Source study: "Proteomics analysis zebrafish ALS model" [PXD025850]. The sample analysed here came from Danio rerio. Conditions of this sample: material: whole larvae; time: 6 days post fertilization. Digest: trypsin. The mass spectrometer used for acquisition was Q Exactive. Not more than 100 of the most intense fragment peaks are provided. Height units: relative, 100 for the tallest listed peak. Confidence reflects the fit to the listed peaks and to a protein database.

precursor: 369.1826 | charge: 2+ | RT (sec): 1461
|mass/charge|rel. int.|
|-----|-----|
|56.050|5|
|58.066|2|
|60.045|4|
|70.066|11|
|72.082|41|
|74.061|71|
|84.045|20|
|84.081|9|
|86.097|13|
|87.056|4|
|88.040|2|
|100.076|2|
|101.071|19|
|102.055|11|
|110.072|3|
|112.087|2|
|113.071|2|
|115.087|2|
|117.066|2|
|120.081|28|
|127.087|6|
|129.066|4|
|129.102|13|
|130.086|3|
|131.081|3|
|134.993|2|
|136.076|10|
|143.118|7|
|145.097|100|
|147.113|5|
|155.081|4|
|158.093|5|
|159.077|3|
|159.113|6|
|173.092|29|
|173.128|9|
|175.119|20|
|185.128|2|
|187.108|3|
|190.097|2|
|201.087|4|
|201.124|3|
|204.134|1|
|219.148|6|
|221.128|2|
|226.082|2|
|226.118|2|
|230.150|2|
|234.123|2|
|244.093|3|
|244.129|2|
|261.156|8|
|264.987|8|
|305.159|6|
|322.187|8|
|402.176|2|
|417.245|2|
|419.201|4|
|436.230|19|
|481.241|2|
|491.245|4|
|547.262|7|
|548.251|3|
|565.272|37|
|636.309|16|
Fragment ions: 74.06 = a1, 88.04 = D immonium, 101.07 = int(AG-CO), 112.09 = R-NH3 immonium, 120.08 = F immonium, 129.07 = int(AG), 145.10 = a2, 155.08 = b2-H2O, 158.09 = y1-NH3, 173.09 = b2, 175.12 = y1, 226.12 = b3-H2O, 244.09 = int(AGD), 244.13 = b3, 305.16 = y2-NH3, 322.19 = y2, 419.20 = y3-H2O, 547.26 = y5-H2O, 548.25 = y5-NH3, 565.27 = y5, 636.31 = y6
Proposed sequence: TAAGDFR
Certainty: 0.95
Mass error: +0.3 ppm | Share of listed intensity explained: 58% | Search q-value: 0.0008 | Source protein: Dishevelled segment polarity protein 3a (dvl3a, B8JMI2) | Protein positions: 583-589 | Precursor neutral mass: 736.351 Da | Order not fixed by the main ion series: G4-D5